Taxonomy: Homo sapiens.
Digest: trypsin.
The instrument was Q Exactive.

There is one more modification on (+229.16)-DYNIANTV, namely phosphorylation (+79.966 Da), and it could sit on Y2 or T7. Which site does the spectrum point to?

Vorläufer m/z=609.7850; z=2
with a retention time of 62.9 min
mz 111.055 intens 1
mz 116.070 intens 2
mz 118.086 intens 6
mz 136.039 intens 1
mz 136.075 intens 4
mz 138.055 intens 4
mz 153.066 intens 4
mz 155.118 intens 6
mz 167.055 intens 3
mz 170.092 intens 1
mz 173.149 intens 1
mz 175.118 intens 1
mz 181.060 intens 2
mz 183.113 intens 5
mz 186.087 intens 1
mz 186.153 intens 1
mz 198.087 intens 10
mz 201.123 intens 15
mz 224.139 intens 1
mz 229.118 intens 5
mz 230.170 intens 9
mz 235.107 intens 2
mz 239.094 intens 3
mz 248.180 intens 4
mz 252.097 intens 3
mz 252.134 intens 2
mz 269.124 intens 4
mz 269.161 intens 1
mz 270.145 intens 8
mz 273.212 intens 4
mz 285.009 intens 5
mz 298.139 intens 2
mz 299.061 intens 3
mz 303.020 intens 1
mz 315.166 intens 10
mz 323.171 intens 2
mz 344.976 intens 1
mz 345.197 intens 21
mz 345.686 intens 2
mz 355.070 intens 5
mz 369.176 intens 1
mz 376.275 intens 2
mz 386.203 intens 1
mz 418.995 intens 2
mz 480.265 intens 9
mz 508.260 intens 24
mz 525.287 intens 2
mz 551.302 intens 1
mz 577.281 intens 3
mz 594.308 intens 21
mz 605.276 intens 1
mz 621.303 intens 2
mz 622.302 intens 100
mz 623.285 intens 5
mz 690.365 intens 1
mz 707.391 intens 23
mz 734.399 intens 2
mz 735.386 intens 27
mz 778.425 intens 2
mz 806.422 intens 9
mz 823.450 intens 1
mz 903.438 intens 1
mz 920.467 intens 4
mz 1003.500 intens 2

Position of the modification: T7. Written out: (+229.16)-DYNIANT(+79.97)V. The evidence from b2 at 508.260, b3 at 622.302 and b4 at 735.386 fits T7 and not Y2.

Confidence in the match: near certain
Labelled peaks: {"y1": 118.09, "Y immonium": 136.08, "internal AN": 186.09, "y2-H3PO4": 201.12, "intact tag": 230.17, "y3-H3PO4": 315.17, "b1": 345.20, "y4-H3PO4": 386.20, "a2": 480.27, "b2": 508.26, "a3": 594.31, "b3-NH3": 605.28, "b3": 622.30, "a4": 707.39, "b4": 735.39, "a5": 778.43, "b5": 806.42, "b6-NH3": 903.44, "b6": 920.47, "b7-H3PO4": 1003.50}